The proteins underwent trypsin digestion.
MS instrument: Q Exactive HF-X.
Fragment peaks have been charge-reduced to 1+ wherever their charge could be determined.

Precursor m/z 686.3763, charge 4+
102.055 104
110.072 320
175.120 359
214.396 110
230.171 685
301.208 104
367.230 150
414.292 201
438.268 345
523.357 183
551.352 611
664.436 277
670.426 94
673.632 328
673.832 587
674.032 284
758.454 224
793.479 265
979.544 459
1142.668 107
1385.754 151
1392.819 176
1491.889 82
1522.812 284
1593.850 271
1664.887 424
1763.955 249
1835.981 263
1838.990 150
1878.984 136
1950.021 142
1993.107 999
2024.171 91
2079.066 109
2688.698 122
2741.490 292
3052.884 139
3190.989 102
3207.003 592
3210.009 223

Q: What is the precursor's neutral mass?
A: 2741.476 Da, obtained as 4 × (m/z − 1.00728).

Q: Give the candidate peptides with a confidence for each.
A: [TMT6plex]-HALLEADVAAHQDRIDGITIQAR - 99%

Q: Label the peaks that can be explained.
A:
102.055	imm. E
110.072	imm. H
175.120	y1
230.171	whole tag
367.230	b1
438.268	b2
523.357	a3
551.352	b3
664.436	b4
758.454	y7
793.479	b5
979.544	b7
1142.668	y10
1385.754	y12
1522.812	y13
1593.850	y14
1664.887	y15
1763.955	y16
1878.984	y17
1950.021	y18
2079.066	y19

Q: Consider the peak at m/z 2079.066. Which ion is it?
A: The signal at m/z 2079.066 corresponds to y19, namely the last 19 residues (EADVAAHQDRIDGITIQAR), charge 1+.

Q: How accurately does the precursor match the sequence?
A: Error in ppm: -0.5 (calculated m/z 686.3767).